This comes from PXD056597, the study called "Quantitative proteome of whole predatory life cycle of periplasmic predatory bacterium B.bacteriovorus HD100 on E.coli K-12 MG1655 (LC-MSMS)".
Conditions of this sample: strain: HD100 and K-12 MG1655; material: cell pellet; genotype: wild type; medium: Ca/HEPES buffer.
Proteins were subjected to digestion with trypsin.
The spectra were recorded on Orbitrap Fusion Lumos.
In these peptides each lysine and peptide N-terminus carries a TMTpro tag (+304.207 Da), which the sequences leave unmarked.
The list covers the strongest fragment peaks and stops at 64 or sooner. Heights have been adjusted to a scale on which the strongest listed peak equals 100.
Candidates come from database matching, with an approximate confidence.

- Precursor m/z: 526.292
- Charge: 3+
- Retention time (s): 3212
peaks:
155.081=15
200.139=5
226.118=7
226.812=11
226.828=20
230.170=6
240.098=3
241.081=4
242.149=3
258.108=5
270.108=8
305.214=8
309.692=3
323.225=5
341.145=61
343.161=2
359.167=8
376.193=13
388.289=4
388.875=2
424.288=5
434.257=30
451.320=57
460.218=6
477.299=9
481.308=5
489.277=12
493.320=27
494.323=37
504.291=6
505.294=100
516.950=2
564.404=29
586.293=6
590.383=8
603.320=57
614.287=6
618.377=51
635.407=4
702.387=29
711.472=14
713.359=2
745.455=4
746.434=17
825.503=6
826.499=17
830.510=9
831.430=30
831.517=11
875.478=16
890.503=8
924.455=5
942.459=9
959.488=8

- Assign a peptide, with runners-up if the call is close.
  EALQEVNINSR
Certainty: firm

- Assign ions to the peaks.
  {"internal QE-H2O": 240.098, "internal LQ": 242.149, "internal QE": 258.108, "whole tag": 305.214, "internal EVN": 343.161, "y3-NH3": 359.167, "y3": 376.193, "b1": 434.257, "a2": 477.299, "y4": 489.277, "b2": 505.294, "y5-NH3": 586.293, "a3": 590.383, "y5": 603.320, "b3": 618.377, "y6": 702.387, "b4": 746.434, "y7": 831.430, "b5": 875.478, "y8-NH3": 942.459, "y8": 959.488}

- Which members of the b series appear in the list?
  b1, b2, b3, b4 and b5.

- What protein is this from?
  Uncharacterized protein (Bd1012, Q6MP53), residues 488 to 498.

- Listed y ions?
  y3, y4, y5, y6, y7 and y8.

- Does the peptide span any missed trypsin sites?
  None were missed.